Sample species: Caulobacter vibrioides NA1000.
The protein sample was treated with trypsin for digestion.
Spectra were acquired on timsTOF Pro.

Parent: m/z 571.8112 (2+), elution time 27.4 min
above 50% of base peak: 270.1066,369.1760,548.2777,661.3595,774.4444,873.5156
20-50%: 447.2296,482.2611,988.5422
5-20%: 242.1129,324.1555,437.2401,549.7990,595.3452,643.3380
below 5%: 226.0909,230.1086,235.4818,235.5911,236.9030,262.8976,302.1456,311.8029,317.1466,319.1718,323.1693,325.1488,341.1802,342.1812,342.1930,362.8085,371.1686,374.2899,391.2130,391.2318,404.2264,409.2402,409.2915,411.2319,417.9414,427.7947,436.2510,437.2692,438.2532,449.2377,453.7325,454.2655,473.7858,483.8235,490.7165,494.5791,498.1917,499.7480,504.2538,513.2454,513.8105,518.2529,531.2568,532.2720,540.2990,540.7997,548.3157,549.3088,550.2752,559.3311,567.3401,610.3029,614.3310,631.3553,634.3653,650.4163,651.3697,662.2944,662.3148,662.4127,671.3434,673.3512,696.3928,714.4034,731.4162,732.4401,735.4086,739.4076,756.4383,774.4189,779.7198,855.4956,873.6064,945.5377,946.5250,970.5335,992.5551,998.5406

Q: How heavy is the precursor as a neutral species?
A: With 1.00728 as the proton mass, (m/z − 1.00728) × 2 = 1141.608 Da.

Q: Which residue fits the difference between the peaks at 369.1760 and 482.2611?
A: Taking the difference yields 113.0851, in agreement with leucine or isoleucine (L/I), residue mass 113.0841.

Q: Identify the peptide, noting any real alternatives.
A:
- [Carbamidomethyl]-PDVILTGASGR | 0.85

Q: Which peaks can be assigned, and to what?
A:
- a2+, 242.1129
- b2+, 270.1066
- y3-NH3+, 302.1456
- int. TGAS, 317.1466
- y3+, 319.1718
- a3+, 341.1802
- b3+, 369.1760
- y5+, 447.2296
- a4+, 454.2655
- b4+, 482.2611
- y6-NH3+, 531.2568
- y6+, 548.2777
- b5+, 595.3452
- y7+, 661.3595
- b6+, 696.3928
- b7-H2O+, 735.4086
- y8-H2O+, 756.4383
- y8+, 774.4444
- y9-H2O+, 855.4956
- y9+, 873.5156
- y10-H2O+, 970.5335
- y10+, 988.5422

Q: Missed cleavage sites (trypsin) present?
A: It has none.